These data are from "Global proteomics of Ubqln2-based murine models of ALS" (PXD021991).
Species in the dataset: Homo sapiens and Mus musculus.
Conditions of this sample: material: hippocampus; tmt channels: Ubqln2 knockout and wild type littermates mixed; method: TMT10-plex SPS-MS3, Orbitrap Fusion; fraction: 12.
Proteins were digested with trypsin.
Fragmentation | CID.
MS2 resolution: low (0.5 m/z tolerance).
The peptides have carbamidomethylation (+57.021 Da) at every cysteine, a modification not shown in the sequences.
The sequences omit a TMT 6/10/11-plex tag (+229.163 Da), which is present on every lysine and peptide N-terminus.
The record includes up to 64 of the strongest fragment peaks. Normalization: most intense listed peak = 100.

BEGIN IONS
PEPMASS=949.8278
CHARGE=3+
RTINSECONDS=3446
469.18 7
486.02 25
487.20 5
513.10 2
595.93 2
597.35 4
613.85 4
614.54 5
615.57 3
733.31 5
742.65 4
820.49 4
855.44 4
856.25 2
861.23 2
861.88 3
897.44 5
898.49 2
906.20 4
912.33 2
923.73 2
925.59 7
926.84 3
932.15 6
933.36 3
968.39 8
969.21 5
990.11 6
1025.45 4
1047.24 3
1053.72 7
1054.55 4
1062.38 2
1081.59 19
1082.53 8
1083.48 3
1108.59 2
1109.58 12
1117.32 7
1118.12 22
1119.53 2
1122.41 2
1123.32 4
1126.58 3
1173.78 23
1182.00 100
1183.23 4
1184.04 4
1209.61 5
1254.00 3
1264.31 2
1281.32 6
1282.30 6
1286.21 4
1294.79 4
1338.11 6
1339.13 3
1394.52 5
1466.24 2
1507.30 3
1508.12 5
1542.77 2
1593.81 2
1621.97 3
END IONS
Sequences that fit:
  QQQQLLIQQQQQQQQQQPQQN (0.99)
Molecular formula: C115[13C]4H196N39[15N]O41
Monoisotopic mass: 2846.4586 Da
Cleavages seen: 9 of 20
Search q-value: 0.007
Source protein: Protein lin-7 homolog A (Lin7a, Q8JZS0)
Precursor neutral mass: 2846.462 Da
Cleavage: one end was not made by the enzyme
Matched peaks:
y9 1126.58
b5 855.44
b6 +L 968.39
b7 +I 1081.59
b8 +Q 1209.61
b10^2 +QQ 733.31
b11 +Q 1593.81
b13^2 +QQ 925.59
b17^2 1182.00
y4 or b2 486.02
y9-NH3 or b16-NH3^2 1109.58
b5+i 856.25
b6+i 969.21
b7+i 1082.53